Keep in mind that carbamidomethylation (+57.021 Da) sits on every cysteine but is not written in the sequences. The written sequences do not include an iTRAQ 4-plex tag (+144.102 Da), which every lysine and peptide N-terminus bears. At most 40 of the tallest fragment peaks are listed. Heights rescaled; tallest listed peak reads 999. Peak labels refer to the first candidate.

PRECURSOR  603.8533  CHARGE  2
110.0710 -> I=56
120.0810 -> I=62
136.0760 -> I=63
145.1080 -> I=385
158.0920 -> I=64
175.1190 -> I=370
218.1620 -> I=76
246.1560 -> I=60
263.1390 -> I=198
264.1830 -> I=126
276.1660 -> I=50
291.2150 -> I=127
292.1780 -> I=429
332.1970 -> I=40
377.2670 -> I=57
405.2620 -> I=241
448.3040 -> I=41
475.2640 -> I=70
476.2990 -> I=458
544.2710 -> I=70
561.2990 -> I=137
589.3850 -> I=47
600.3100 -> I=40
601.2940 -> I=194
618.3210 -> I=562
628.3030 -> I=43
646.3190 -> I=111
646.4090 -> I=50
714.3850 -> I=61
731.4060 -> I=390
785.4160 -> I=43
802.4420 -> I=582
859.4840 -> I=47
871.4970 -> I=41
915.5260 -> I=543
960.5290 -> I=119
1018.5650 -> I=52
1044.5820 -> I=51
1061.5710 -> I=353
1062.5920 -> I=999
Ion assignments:
y1	175.1190
y2	276.1660
y5	561.2990
y6	618.3210
y7	731.4060
y8	802.4420
y9	915.5260
b1	292.1780
b2	405.2620
b3	476.2990
b4	589.3850
b5	646.4090
y1-NH3	158.0920
y5-NH3	544.2710
y6-H2O	600.3100
y6-NH3	601.2940
y7-NH3	714.3850
y8-NH3	785.4160
a1	264.1830
a2	377.2670
a3	448.3040
Imm-F	120.0810
cleaved tag	145.1080
Candidate peptides:
1. FIAIGPSTTR [high]
Modified residues: only the fixed ones
Chemical formula: C52[13C]3H91N14[15N]O15
Theoretical neutral mass: 1205.6890 Da
Mass error: +2.5 ppm
Matched intensity: 67%
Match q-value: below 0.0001
Protein: Uroporphyrinogen-III synthase (Uros, P51163)
Taxon: Mus musculus
Neutral mass: 1205.692 Da
Order not fixed by the main ion series: P6-T8

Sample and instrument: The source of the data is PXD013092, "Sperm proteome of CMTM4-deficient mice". The sample derives from Mus musculus. The peptides come from proteins digested with trypsin. Instrument for these spectra: Q Exactive.